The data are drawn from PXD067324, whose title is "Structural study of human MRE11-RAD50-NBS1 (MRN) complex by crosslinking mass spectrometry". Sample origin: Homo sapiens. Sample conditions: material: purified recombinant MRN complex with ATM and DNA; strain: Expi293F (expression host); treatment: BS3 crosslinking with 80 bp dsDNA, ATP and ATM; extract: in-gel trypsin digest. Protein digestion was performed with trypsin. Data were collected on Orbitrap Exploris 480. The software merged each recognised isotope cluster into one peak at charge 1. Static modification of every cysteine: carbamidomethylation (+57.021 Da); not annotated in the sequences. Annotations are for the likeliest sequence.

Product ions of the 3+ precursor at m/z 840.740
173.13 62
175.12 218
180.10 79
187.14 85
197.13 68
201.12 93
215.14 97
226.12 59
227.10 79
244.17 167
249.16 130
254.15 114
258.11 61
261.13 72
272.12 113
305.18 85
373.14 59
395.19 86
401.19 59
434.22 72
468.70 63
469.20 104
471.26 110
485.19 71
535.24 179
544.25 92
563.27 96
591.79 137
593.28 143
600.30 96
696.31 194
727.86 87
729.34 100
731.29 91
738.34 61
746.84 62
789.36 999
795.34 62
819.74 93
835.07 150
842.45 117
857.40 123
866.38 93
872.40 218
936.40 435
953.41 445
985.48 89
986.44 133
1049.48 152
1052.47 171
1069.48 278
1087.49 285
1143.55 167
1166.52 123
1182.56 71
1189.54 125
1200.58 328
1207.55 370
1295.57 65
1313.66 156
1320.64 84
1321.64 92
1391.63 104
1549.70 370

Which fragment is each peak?
- y_3 +SAK, 305.18
- y_4 +E, 434.22
- y_5 +E, 563.27
- y_7 +PE, 789.36
- y_7(2+), 395.19
- y_8 +M(ox), 936.40
- y_8(2+), 468.70
- y_9 +I, 1049.48
- y_11 +GT, 1207.55
- y_12 +L, 1320.64
- b_4, 471.26
- b_5 +E, 600.30
- b_6 +E, 729.34
- b_7 +Q, 857.40
- b_8 +E, 986.44
- b_9 +T, 1087.49
- b_9(2+), 544.25
- b_10 +L, 1200.58
- b_11 +L, 1313.66
- y_2-NH3, 201.12
- y_8-CH4SO, 872.40
- y_9-CH4SO, 985.48
- y_11-CH4SO, 1143.55
- y_11-H2O, 1189.54
- b_2-NH3, 226.12
- b_9-H2O, 1069.48
- b_9-H2O(2+), 535.24
- b_10-H2O, 1182.56
- b_10-H2O(2+), 591.79
- precursor-NH3(3+), 835.07
- internal TL-CO, 187.14
- internal TL-H2O, 197.13
- internal TL, 215.14
- internal PE, 227.10
- internal EQ, 258.11
- internal IM(ox), 261.13
- internal PEEE, 485.19
- y_12 isotope, 1321.64

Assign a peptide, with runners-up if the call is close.
KNDIEEQETLLGTIM(ox)PEEESAK
Posterior probability: 0.99
Runners-up: none